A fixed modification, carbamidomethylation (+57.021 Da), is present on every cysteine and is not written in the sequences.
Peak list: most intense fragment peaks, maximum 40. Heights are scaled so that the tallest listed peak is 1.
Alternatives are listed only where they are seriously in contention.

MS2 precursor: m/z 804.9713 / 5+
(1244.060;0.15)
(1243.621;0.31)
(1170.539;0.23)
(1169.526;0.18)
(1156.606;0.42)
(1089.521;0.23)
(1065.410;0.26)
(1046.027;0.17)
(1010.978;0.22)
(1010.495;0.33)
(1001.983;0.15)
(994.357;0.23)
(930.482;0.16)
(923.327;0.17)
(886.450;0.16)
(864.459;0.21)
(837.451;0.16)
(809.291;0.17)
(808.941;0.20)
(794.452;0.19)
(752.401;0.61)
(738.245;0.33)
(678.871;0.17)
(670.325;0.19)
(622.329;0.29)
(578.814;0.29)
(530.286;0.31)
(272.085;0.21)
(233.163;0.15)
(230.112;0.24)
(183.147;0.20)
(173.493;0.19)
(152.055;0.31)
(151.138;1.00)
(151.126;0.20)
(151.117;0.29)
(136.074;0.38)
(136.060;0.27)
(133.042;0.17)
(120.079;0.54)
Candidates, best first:
* RNNS[+79.9663]GEAGGAATQELFCSACDQLFLSPHQLQQHLR - 0.99
Chemical formula: C165H259N54O58PS2; Precursor mass error: +1.1 ppm; Backbone bonds with an ion: 18 of 34; Protein: Zinc finger protein 574 (ZNF574, Q6ZN55); Protein's organism: Homo sapiens; Stretches of unproven order: R1-N2, N3-E6, T12-F16, D21-Q22, H28-Q29, L30-R35
Identified fragments:
(1244.060;0.15) ?
(1243.621;0.31) y10
(1170.539;0.23) ?
(1169.526;0.18) y19++
(1156.606;0.42) y9
(1089.521;0.23) y18++
(1065.410;0.26) b11
(1046.027;0.17) y17++
(1010.978;0.22) ?
(1010.495;0.33) y16++
(1001.983;0.15) y16-NH3++
(994.357;0.23) b10
(930.482;0.16) y15++
(923.327;0.17) b9
(886.450;0.16) ?
(864.459;0.21) y14-NH3++
(837.451;0.16) ?
(809.291;0.17) b7
(808.941;0.20) y13++
(794.452;0.19) y6
(752.401;0.61) y12++
(738.245;0.33) b6
(678.871;0.17) y11++
(670.325;0.19) ?
(622.329;0.29) y10++
(578.814;0.29) y9++
(530.286;0.31) y8++
(272.085;0.21) ?
(233.163;0.15) ?
(230.112;0.24) TQ internal
(183.147;0.20) ?
(173.493;0.19) ?
(152.055;0.31) ?
(151.138;1.00) ?
(151.126;0.20) ?
(151.117;0.29) ?
(136.074;0.38) b2++
(136.060;0.27) ?
(133.042;0.17) C(cam) immonium
(120.079;0.54) F immonium

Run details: Sample species: Homo sapiens. Acquisition instrument: Orbitrap Fusion.